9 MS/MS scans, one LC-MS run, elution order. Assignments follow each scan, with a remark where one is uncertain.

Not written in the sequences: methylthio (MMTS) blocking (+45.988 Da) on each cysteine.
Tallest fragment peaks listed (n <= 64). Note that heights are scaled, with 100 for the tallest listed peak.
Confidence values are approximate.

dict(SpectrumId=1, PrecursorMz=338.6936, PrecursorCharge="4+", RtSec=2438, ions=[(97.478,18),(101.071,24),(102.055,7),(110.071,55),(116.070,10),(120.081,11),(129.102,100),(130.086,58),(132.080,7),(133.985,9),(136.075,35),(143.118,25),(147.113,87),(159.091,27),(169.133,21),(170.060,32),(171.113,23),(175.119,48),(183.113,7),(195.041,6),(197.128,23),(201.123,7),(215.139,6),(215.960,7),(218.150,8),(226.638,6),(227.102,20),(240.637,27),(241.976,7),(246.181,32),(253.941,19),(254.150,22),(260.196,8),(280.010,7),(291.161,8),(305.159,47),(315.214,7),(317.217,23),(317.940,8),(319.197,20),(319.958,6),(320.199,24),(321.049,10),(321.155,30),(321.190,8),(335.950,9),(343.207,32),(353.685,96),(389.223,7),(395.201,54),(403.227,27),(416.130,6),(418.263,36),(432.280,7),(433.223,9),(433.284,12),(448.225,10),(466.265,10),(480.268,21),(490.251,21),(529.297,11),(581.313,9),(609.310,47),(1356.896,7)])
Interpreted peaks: y1 +K at 147.113, y2 +L at 260.196, y3 +G at 317.217, y4 +T at 418.263, b3 +RSV at 343.207, b4 +H at 480.268, b4^2 at 240.637, b5 +E at 609.310, b5^2 at 305.159, b6^2 +P at 353.685, y1-H2O at 129.102, y1-NH3 at 130.086, y4-NH3^2 at 201.123, y5-NH3 at 529.297, a3 at 315.214, a5 at 581.313, int(GL-CO) at 143.118, int(PV-CO) at 169.133, int(GL) at 171.113, int(PV) at 197.128, int(EP) at 227.102, imm(Q) at 101.071, imm(E) at 102.055, imm(H) at 110.071
Match: RSVHEPVQTGLK selected as M+1
Confidence: 99%
Close rivals: nothing close
Chemical formula: C58H99N19O18
Bond coverage: 8 of 11

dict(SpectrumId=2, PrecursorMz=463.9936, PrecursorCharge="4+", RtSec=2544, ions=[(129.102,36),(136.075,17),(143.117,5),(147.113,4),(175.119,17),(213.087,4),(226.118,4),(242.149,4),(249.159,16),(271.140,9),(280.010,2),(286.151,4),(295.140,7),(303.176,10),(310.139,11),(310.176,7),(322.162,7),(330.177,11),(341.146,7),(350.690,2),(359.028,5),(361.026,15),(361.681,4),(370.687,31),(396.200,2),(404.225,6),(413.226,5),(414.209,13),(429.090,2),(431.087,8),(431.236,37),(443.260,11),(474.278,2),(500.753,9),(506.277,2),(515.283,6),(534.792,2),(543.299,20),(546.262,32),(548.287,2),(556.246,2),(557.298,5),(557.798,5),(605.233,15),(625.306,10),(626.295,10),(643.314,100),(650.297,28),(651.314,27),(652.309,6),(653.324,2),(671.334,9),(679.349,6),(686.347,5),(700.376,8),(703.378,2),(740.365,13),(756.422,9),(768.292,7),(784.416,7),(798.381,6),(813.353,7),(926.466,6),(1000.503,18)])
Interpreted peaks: y1 +R at 175.119, y2 +Q at 303.176, y3 +Q at 431.236, y4 +D at 546.262, y5 +P at 643.314, y5^2 at 322.162, y6 +P at 740.365, y6^2 at 370.687, b2 +SK(gg) at 330.177, b3 +I at 443.260, b5 +QD at 686.347, b8 +KEG at 1000.503, b8^2 at 500.753, b9^2 +I at 557.298, y2-NH3 at 286.151, y3-H2O at 413.226, y3-NH3 at 414.209, y5-H2O at 625.306, y6-H2O^2 at 361.681, b9-H2O^2 at 548.287, int(PD) at 213.087, int(IQ) at 242.149, int(PPD) at 310.139, int(PDQ) at 341.146, b9^2 isotope at 557.798
Match: SK(gg)IQDKEGIPPDQQR
Confidence: 85%
Close rivals: nothing close
Chemical formula: C77H129N25O28
Bond coverage: 10 of 14

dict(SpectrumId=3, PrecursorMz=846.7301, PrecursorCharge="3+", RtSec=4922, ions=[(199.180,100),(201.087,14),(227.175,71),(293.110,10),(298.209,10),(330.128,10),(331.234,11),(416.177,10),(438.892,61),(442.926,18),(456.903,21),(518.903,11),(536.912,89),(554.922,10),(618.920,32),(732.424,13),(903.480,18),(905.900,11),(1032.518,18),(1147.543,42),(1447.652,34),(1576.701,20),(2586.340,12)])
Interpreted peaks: y3 +ALK at 331.234, y8 at 903.480, y9 +E at 1032.518, y10 +N(deam) at 1147.543, y13 +GNE at 1447.652, y14 +E at 1576.701, y16^2 +AY at 905.900, b2 +IL at 227.175, b3 +A at 298.209, a2 at 199.180, int(AE) at 201.087, int(YE) at 293.110, int(AEE) at 330.128
Match: ILAEETAAYEGNEN(deam)EAEKEDALK
Confidence: 85%
Close rivals: nothing close
Chemical formula: C107H168N26O45
Bond coverage: 9 of 22

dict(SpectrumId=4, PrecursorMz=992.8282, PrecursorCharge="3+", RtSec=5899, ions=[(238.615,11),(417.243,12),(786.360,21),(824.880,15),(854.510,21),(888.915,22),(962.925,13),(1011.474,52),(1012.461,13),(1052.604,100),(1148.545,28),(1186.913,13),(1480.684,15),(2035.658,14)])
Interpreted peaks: y4 at 417.243, y8 at 854.510, y10 +PT at 1052.604, b8 at 1012.461, b17^2 at 962.925
Match: (carb)-SLEREEPQHFGAGPAQM(ox)PTPVLQQAAK
Confidence: 30%
Close rivals: nothing close

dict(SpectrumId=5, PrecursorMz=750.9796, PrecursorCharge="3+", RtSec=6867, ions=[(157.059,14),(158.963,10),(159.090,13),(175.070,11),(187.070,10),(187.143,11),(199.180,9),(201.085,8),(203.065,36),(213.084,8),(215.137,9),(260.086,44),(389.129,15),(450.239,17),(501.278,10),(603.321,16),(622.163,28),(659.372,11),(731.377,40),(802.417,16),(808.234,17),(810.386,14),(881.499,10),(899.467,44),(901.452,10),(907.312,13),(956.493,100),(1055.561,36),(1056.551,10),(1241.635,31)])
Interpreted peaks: y8 at 907.312, b9 at 899.467, b9^2 at 450.239, b10 +G at 956.493
Match: NAARKAEASGEAADEADEADEE selected as M+2
Confidence: 25%
Close rivals: N(deam)AARKAEASGEAADEADEADEE selected as M+1 (15%)
The extra dalton could be deamidation or an isotope peak.

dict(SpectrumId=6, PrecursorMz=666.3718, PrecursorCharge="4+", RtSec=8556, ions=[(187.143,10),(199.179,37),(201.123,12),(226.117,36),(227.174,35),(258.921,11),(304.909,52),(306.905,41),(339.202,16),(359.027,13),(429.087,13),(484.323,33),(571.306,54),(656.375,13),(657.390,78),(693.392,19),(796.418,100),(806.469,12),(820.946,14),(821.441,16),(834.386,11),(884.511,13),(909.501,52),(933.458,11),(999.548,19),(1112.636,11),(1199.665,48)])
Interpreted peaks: y6 at 657.390, y8 +NL at 884.511, y9 +D at 999.548, y10 +L at 1112.636, y11 +S at 1199.665, y16^2 at 820.946, b5 at 571.306, b7 +PQ at 796.418, b8 +L at 909.501, b2-H2O at 226.117, b3-H2O at 339.202, int(LI-CO) at 199.179, int(SL) at 201.123, int(LI) at 227.174, y16^2 isotope at 821.441
Match: DKLVDPQLIAN(deam)GVVSLDNLPGVEKK
Confidence: 90%
Close rivals: nothing close
Chemical formula: C118H200N30O39
Bond coverage: 9 of 24

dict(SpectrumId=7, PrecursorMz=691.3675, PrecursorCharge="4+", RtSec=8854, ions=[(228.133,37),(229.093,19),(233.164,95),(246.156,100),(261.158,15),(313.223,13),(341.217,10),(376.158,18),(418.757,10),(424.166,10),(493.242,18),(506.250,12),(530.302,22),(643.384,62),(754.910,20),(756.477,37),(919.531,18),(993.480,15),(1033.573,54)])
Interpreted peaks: y4 at 530.302, y5 +I at 643.384, y7 +YL at 919.531, y8 +N at 1033.573, y12^2 at 754.910, b2 +FI at 261.158, a2 at 233.164, int(IN) at 228.133, int(NN) at 229.093, int(LIN) at 341.217, int(NNF) at 376.158
Match: FINNFIFKNDPSYKNYLINQLR selected as M+1
Confidence: 85%
Close rivals: nothing close
Chemical formula: C130H193N33O34
Bond coverage: 6 of 21

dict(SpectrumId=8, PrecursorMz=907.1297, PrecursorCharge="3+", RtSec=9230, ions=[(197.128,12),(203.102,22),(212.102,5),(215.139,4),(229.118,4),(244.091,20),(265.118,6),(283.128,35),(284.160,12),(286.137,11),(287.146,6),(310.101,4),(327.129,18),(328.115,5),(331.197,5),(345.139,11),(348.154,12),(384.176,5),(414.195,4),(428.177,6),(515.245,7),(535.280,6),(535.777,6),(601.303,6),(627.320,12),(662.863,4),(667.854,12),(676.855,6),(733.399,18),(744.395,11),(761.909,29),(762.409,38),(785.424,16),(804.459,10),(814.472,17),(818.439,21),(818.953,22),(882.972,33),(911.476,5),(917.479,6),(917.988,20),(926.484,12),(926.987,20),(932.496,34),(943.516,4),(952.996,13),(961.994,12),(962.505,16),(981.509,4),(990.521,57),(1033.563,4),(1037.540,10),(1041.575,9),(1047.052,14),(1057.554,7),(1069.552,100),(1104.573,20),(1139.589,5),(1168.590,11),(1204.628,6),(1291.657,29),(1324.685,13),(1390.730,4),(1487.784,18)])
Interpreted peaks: y2 +TY at 283.128, y3 +T at 384.176, b5 at 601.303, b7 +AL at 785.424, b8 +F at 932.496, b9 +H at 1069.552, b9^2 at 535.280, b11^2 +PS at 627.320, b12^2 +V at 676.855, b13^2 +L at 733.399, b14^2 +G at 761.909, b15^2 +L at 818.439, b16^2 +E at 882.972, b17^2 +S at 926.484, b18^2 +A at 961.994, b19^2 +G at 990.521, b20^2 +I at 1047.052, b21^2 +D at 1104.573, b22^2 +Q at 1168.590, y2-H2O at 265.118, b2-NH3 at 287.146, b12-H2O^2 at 667.854, b17-H2O^2 at 917.479, b17-NH3^2 at 917.988, b18-H2O^2 at 952.996, b19-H2O^2 at 981.509, int(TT) at 203.102, int(ID) at 229.118, int(DQ) at 244.091, int(PSV) at 284.160, int(GID) at 286.137, int(DQT-H2O) at 327.129, int(DQT) at 345.139, int(GIDQ) at 414.195, b9^2 isotope at 535.777, b14^2 isotope at 762.409, b17^2 isotope at 926.987
Match: FRAPEALFHPSVLGLESAGIDQTTY
Confidence: 99%
Close rivals: nothing close
Chemical formula: C124H187N31O38
Bond coverage: 17 of 24
Cleavage: one end was not made by the enzyme

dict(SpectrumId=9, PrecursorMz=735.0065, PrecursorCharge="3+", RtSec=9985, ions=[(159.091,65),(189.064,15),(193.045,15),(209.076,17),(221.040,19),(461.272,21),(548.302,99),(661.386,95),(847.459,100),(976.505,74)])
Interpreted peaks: y4 at 461.272, y5 +S at 548.302, y6 +L at 661.386, y7 +W at 847.459, y8 +E at 976.505, b2 +CA at 221.040, a2 at 193.045, imm(W) at 159.091
Match: CATSGEGLYEGLEWLSNSLK
Confidence: 90%
Close rivals: nothing close
Chemical formula: C95H147N23O33S2
Bond coverage: 6 of 19
Cleavage: one end was not made by the enzyme

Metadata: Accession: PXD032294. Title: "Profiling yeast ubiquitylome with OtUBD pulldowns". This one is from Saccharomyces cerevisiae. Sample details: material: whole cell lysate, affinity pulldown eluate; medium: YPD; time: mid-exponential phase. Digestion of the proteins employed trypsin. Which instrument? Q Exactive.